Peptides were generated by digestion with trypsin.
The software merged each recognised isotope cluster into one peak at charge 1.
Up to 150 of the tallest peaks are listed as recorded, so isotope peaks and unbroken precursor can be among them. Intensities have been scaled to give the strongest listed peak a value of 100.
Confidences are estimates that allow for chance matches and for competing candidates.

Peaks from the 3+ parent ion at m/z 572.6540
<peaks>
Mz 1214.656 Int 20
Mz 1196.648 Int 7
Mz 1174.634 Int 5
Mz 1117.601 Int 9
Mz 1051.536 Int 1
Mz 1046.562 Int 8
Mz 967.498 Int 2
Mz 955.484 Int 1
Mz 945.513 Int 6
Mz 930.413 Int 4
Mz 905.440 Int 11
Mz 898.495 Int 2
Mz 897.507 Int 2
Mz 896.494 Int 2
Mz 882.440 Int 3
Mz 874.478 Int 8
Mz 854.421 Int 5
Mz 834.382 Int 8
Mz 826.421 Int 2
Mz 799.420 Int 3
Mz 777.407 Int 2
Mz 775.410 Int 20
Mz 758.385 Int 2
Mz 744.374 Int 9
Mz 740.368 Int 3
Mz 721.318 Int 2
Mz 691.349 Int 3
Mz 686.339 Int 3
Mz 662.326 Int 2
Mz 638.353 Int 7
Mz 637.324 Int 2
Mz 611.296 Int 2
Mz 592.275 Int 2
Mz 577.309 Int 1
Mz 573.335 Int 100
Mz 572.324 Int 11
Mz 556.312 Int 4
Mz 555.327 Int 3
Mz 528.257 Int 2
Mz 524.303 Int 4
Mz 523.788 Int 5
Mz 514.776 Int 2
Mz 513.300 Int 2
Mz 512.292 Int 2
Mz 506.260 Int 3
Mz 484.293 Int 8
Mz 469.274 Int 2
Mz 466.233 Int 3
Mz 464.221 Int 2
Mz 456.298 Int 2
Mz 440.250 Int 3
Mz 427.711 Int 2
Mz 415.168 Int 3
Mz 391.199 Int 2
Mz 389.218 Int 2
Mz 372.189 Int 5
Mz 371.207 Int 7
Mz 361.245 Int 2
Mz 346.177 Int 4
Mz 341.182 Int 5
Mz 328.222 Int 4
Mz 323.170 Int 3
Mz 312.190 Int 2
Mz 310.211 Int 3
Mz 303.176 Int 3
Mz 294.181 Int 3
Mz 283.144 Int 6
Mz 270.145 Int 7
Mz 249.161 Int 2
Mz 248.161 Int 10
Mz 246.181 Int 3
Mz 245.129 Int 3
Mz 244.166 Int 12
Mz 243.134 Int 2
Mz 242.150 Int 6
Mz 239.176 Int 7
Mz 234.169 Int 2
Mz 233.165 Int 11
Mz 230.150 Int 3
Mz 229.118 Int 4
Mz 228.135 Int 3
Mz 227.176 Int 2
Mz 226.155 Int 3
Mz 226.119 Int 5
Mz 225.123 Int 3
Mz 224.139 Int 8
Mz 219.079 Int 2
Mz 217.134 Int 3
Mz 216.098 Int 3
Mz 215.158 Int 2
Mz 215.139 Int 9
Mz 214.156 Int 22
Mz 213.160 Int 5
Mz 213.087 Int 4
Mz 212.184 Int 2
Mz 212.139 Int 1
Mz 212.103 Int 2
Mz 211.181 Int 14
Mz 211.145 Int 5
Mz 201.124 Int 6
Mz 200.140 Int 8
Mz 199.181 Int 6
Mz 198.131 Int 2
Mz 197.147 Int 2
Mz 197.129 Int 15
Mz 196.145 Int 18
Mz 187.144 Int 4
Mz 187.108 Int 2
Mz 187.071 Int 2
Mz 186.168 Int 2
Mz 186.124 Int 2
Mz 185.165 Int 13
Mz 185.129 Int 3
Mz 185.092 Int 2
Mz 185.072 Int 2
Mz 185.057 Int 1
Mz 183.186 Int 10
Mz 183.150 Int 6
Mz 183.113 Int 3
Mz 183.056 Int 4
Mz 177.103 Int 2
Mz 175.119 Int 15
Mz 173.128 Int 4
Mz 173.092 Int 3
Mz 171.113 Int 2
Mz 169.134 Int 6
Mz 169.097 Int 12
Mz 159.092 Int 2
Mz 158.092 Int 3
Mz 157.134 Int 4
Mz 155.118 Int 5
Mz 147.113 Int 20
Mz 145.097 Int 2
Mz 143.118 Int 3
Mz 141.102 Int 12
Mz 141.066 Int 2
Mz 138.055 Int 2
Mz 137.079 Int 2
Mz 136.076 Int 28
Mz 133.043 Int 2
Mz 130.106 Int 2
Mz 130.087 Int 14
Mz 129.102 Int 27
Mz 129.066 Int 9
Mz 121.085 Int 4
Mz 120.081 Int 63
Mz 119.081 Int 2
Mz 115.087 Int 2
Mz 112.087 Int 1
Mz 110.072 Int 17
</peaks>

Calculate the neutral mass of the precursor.
1714.940 Da = 3 × (m/z − 1.00728).

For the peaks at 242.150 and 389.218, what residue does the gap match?
Measured gap 147.068 versus residue mass 147.068: a match to phenylalanine (F).

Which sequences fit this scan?
QIFLPATAVHNYLTK - 99%

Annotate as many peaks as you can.
Imm-H: 110.072
Imm-F: 120.081
Imm-F isotope: 121.085
y1-18: 129.102
y1-17: 130.087
y1-18 isotope: 130.106
Imm-Y: 136.076
Imm-Y isotope: 137.079
internal-PA-28: 141.102
internal-AV-28: 143.118
internal-AT-28: 145.097
y1: 147.113
internal-PA: 169.097
internal-AV: 171.113
internal-AT: 173.092
internal-LP-28: 183.150
internal-LT-28: 187.144
internal-LT-18: 197.129
internal-LT-18 isotope: 198.131
internal-LP: 211.145
a2: 214.156
internal-LT: 215.139
a2 isotope: 215.158
b2-18: 224.139
b2-17: 225.123
y2-18: 230.150
b2: 242.150
y2: 248.161
internal-PAT: 270.145
internal-PATA: 341.182
y3: 361.245
b3-18: 371.207
b3-17: 372.189
b3: 389.218
internal-NYL: 391.199
internal-PATAV: 440.250
b4-18: 484.293
y9-18^2+: 514.776
y9^2+: 523.788
y4: 524.303
internal-HNYL: 528.257
internal-PATAVH: 577.309
y5: 638.353
y6-17: 758.385
y6: 775.410
y7: 874.478
y8: 945.513
y9: 1046.562
y10: 1117.601
b11-18: 1174.634
y11-18: 1196.648
y11: 1214.656

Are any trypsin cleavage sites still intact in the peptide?
None present.